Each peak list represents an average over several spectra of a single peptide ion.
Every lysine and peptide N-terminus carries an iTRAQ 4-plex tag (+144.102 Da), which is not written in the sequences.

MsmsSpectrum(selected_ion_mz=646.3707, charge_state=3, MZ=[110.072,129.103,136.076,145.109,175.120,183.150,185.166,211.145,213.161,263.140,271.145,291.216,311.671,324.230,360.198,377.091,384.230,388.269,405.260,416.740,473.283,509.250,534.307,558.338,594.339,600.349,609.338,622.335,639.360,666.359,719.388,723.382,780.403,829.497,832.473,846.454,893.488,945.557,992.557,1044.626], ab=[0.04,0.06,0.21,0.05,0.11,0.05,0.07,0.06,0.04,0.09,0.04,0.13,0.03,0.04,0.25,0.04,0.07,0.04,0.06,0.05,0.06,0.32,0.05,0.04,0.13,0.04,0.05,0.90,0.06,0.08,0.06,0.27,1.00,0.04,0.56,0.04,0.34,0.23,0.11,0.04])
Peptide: SYNIPLLVLGGGGYTIR (0.99)
Modifications: only the fixed ones
Elemental formula: C87[13C]3H145N22[15N]O24
Calculated monoisotopic mass: 1936.0904 Da
Matched intensity: 80%
Identified fragments: imm(Y) (136.076); whole tag (145.109); y1 (175.120); int(IP-CO) (183.150); int(LV-CO) (185.166); int(IP) (211.145); int(LV) (213.161); int(IPL) (324.230); b3 (509.250); y4-H2O (534.307); a4 (594.339); y5 (609.338); b4 (622.335); y6 (666.359); b5 (719.388); y7 (723.382); y8 (780.403); b6 (832.473); y9 (893.488); b7 (945.557); y10 (992.557); b8 (1044.626)

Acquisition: Sample from Plasmodium falciparum. Fragment ions were generated by HCD.